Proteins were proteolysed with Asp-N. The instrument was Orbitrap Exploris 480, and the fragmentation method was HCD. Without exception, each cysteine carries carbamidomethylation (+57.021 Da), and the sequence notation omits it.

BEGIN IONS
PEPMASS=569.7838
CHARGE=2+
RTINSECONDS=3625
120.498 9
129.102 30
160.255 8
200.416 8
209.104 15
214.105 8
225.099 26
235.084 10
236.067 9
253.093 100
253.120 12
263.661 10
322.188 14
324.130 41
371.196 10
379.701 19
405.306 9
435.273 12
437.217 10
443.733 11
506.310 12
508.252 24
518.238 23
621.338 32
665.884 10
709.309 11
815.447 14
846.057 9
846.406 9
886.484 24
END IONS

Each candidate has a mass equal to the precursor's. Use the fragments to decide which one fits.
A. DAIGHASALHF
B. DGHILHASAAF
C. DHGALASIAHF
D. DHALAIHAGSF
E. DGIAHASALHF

Answer: D (DHALAIHAGSF).

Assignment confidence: confident, 99%
Ion assignments: y2 +SF (253.12), y5 +HAG (518.24), y8 +LAI (815.45), y9 +A (886.48), b2 +DH (253.09), b3 +A (324.13), b4 +L (437.22), b5 +A (508.25), b6 +I (621.34), b7^2 +H (379.70), b9^2 +AG (443.73), b2-H2O (235.08), a2 (225.10), internal HA (209.10), internal HAL (322.19), internal LAIH (435.27)